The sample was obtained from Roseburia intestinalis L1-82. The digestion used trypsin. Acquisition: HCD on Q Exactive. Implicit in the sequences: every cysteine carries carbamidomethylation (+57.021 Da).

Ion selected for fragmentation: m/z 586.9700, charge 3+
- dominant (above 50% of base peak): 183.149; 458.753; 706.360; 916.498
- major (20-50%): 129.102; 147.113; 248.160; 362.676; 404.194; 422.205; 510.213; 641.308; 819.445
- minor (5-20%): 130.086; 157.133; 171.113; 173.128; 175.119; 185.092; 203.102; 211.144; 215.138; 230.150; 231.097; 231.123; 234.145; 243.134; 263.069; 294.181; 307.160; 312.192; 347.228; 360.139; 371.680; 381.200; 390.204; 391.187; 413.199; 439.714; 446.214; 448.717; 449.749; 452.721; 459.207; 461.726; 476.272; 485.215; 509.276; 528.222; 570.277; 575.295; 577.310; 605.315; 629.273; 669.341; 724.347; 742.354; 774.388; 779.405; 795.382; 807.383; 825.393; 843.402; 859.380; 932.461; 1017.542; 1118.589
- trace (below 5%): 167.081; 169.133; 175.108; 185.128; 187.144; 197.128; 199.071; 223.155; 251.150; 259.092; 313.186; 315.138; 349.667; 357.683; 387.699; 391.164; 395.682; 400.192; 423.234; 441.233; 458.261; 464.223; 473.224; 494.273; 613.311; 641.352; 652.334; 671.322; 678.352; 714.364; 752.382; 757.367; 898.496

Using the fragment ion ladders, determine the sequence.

The precursor is at m/z 586.9700, its charge is 3+, and its neutral mass is 1757.888 Da.

The y ions, taken from the C-terminus, build up from water plus a proton (19.018):
y1 147.113: +128.095 = K
y2 248.160: +101.047 = T
y3 347.228: +99.068 = V
y4 476.272: +129.044 = E
y5 605.315: +129.043 = E
y6 706.360: +101.045 = T
y7 819.445: +113.085 = L/I
y8 916.498: +97.053 = P
y9 1017.542: +101.044 = T
y10 1118.589: +101.047 = T
From the last y ion to the whole peptide (MH+): 640.31 = a stretch that the mass alone does not identify

b series | from N-terminus | start H+ (1.007):
b2 263.069: +262.062 = a gap, perhaps D + M(+15.99), or M + M
b3 391.164: +128.095 = K
b4 528.222: +137.058 = H
b5 641.308: +113.086 = L/I
b6 742.354: +101.046 = T
b7 843.402: +101.048 = T

Partial sequence: <262.062>KHLTTPLTEEVTK. I and L are not distinguished.

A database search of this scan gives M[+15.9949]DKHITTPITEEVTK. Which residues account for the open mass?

Gap 262.062 -> M[+15.9949]D (262.062)
Peptide mass: 1757.887 Da (calculated).

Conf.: 99%
Fragment matches: y1-H2O+ (129.102), y1-NH3+ (130.086), y1+ (147.113), int(TT-CO) (175.108), int(PI-CO) (183.149), int(TT-H2O) (185.092), int(IT-CO) (187.144), int(IT-H2O) (197.128), b2-CH4SO+ (199.071), int(TT) (203.102), int(PI) (211.144), int(IT) (215.138), int(HI-CO) (223.155), y2-H2O+ (230.150), int(TE) (231.097), y2+ (248.160), int(HI) (251.150), int(EE) (259.092), b2+ (263.069), int(TPI-H2O) (294.181), int(TPI) (312.192), y3+ (347.228), int(TEE) (360.139), b6-H2O++ (362.676), b6++ (371.680), b3+ (391.164), b7-H2O++ (413.199), b7++ (422.205), int(PITE) (441.233), y8-H2O++ (449.749), y4-H2O+ (458.261), y8++ (458.753), int(TEEV) (459.207), b8-H2O++ (461.726), b4-CH4SO+ (464.223), int(ITEE) (473.224), y4+ (476.272), int(DKHI) (494.273), y9++ (509.276), b4-H2O+ (510.213), b4+ (528.222), int(PITEE) (570.277), b5-CH4SO+ (577.310), y5+ (605.315), a5+ (613.311), b5+ (641.308), int(PITEEV) (669.341), b6-CH4SO+ (678.352), y6+ (706.360), a6+ (714.364), b6-H2O+ (724.347), b6+ (742.354), b7-CH4SO+ (779.405), y7+ (819.445), b7-H2O+ (825.393), b7+ (843.402), y8+ (916.498), y9+ (1017.542), y10+ (1118.589)